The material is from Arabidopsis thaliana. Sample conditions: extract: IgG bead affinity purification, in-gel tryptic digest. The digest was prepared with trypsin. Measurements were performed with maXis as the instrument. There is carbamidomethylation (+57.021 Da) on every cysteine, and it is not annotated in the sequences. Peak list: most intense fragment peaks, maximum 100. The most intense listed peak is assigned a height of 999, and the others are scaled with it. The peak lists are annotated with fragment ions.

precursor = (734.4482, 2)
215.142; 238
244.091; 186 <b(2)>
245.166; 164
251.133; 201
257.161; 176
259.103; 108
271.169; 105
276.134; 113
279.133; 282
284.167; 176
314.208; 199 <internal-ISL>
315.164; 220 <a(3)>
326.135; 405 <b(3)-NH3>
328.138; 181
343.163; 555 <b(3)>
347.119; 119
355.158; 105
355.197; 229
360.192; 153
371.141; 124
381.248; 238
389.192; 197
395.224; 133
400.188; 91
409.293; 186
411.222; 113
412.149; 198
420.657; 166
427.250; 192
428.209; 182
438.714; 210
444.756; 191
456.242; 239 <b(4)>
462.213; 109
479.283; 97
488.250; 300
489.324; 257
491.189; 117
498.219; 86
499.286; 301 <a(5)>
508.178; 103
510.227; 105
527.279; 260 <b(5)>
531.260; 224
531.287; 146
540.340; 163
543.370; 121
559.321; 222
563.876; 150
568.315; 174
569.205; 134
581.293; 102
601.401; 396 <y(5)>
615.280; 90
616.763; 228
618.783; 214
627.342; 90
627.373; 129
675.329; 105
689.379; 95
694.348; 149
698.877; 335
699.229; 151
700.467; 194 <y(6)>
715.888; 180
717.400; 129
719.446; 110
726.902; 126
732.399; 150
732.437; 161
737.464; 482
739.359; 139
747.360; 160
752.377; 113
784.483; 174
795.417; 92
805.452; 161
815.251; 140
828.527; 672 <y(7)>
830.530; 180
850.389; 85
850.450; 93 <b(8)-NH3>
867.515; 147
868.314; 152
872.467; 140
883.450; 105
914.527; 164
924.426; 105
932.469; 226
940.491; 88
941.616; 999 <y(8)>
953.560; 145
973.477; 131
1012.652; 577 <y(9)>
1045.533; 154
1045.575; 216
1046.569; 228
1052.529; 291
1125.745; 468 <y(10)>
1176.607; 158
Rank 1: QDVLALQVISLLR
Confidence in the match: good, 95%
Molecular formula: C66H118N18O19
Calculated monoisotopic mass: 1466.8821 Da
Precursor error: -0.1 ppm
Share of listed intensity explained: 29%
Neutral mass: 1466.882 Da
Residues the ladder does not order: Q1-D2, I9-R13